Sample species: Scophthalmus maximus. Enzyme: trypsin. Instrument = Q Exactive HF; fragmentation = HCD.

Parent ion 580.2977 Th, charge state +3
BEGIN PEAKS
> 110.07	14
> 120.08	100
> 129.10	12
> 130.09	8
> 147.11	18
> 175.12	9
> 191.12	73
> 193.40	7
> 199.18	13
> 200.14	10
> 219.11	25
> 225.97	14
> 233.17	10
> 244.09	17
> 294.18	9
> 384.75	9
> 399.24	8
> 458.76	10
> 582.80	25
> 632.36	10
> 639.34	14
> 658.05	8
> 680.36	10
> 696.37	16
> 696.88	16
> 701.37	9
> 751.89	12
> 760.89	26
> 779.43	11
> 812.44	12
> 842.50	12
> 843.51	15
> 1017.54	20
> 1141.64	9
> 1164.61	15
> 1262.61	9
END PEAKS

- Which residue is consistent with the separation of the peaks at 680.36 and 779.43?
  Delta = 99.07; match: valine (V) (residue mass 99.07).

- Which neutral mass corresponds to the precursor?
  Mass (neutral) 1737.871 Da, computed as (m/z − 1.00728) × 3.

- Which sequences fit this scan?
  1. AFENIFTHVGELSFK | 99%

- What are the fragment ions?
  120.08 [immonium F], 191.12 [a2], 760.89 [y13^2], 582.80 [y10^2], 219.11 [b2], 1017.54 [y9], 147.11 [y1], 244.09 [int EN], 696.88 [y12^2 13C], 696.37 [y12^2], 1164.61 [y10], 639.34 [y11^2], 110.07 [immonium H], 129.10 [y1-18], 751.89 [y13-18^2], 779.43 [y7], 680.36 [y6], 458.76 [y8^2], 294.18 [y2], 130.09 [y1-17]

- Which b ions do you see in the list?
  b2.

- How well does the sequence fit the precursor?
  With a calculated m/z of 580.2982, the error comes to -0.8 ppm.